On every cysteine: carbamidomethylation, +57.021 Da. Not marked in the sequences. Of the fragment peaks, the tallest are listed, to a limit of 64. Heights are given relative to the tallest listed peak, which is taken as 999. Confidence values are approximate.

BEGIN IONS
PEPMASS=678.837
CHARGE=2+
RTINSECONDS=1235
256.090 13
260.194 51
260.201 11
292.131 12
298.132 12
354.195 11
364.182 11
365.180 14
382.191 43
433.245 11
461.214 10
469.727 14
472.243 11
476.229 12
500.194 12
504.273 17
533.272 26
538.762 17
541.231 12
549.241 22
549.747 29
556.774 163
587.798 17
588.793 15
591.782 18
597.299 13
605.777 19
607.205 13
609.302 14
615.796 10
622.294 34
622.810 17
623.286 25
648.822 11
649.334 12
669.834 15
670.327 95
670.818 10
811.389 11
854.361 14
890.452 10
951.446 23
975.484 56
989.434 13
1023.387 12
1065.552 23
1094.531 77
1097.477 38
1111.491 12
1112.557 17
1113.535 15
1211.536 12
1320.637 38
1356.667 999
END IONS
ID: LMHSNNREDIK (99%)
PTMs: none
Chemical formula: C55H93N19O19S
Matched intensity: 76%
Bonds covered: 7 of 10
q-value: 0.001
Protein: Elongation factor G (fusA, B8H414)
Position in protein: 357-367
Taxon: Caulobacter vibrioides
Cleavage: one end was not made by the enzyme
Identified fragments: 1356.67 p; 556.77 y9^2+; 670.33 p-17^2+; 1094.53 y9-18; 975.48 y8; 260.19 y2; 382.19 b3; 1097.48 b9; 622.29 y10^2+; 549.75 b9^2+ 13C; 549.24 b9^2+; 605.78 b10^2+; 504.27 y4; 1112.56 y9; 669.83 p-18^2+; 292.13 b5^2+; 354.20 a3; 364.18 b3-18

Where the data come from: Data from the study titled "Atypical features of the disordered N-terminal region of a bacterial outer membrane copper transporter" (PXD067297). The sample is from Caulobacter vibrioides NA1000. Recorded for this sample: strain: NA1000; medium: PYE. Digestion was done with trypsin. The peptides were measured on timsTOF Pro.